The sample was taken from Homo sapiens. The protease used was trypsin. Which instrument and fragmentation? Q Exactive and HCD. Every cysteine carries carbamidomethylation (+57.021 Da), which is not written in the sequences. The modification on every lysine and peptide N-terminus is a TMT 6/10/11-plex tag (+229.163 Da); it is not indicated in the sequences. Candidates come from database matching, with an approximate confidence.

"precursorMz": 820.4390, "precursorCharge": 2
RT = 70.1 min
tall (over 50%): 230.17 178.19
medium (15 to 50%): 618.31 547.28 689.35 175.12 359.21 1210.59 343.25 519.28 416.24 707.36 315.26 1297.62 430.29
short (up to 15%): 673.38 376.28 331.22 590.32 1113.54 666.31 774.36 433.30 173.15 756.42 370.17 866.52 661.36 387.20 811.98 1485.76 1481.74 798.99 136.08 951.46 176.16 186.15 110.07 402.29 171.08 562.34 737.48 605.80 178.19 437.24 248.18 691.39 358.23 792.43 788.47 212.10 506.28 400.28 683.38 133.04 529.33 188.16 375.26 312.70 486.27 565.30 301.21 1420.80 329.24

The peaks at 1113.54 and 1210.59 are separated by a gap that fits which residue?
The step is 97.05; proline (P) has residue mass 97.05 and matches it.

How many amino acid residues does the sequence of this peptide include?
It contains 12 residues.

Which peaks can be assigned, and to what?
y1 +R = 175.12; y3 +PD = 387.20; y4 +V = 486.27; y6 +QC = 774.36; y9 +PLE = 1113.54; y10 +P = 1210.59; y10 2+ = 605.80; y11 +S = 1297.62; b1 +L = 343.25; b2 +S = 430.29; b5 +PPL = 737.48; b6 +E = 866.52; y3-NH3 = 370.17; a1 = 315.26; a2 = 402.29; internal PPLE = 437.24; internal PPLEQ = 565.30; immonium C(cam) = 133.04; intact tag = 230.17

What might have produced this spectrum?
LSPPLEQCVPDR - very strong

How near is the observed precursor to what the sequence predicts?
The error is +2.0 ppm, given a calculated m/z of 820.4374.

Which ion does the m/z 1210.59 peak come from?
The peak at m/z 1210.59 comes from y10, that is, the last 10 residues (PPLEQCVPDR), charge 1+.

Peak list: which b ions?
b1, b2, b5 and b6.